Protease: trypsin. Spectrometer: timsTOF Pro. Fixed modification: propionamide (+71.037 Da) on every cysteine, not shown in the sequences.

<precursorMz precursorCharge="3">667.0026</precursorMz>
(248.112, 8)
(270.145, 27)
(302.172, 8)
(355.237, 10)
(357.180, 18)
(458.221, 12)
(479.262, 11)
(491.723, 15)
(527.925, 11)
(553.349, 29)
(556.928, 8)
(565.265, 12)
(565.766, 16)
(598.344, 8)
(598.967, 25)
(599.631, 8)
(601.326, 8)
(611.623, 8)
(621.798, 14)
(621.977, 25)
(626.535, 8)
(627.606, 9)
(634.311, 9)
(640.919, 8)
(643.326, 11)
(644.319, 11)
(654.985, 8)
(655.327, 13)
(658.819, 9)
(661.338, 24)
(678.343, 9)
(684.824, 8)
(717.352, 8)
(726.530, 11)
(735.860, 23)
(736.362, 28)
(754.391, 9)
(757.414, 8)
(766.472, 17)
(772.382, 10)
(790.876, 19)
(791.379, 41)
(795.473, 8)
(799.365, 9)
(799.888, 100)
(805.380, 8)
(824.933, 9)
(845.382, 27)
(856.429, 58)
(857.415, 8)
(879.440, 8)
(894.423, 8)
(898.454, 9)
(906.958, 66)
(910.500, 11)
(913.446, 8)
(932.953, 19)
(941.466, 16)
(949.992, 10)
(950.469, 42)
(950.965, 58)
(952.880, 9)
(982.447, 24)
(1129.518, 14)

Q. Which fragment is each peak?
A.
y5: 643.33
y7: 845.38
y8: 982.45
y8^2: 491.72
y9: 1129.52
y9^2: 565.27
y10^2: 621.80
y11^2: 678.34
y12^2: 735.86
y13^2: 799.89
y14^2: 856.43
y15^2: 906.96
y16^2: 950.47
b6: 644.32
b7: 757.41
y13-H2O^2: 790.88
y13-NH3^2: 791.38
y15-NH3^2: 898.45
y16-H2O^2: 941.47
b3-H2O: 270.15
b15-NH3^2: 857.42
precursor-NH3^3: 661.34
internal-STL: 302.17
internal-LQD: 357.18
y9^2 13C: 565.77
y12^2 13C: 736.36
y16^2 13C: 950.97

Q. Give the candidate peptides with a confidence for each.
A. VSTLQDLLFHSDCVTLH
Reliability: 99%
Alternative assignments: none found

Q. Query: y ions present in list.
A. y5, y7, y8, y9, y10, y11, y12, y13, y14, y15 and y16.

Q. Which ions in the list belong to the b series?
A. b6 and b7.

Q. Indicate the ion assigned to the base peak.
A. The ion observed at m/z 799.888 is y13^2. It represents the last 13 residues (QDLLFHSDCVTLH), charge 2+.

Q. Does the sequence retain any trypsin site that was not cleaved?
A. None were missed.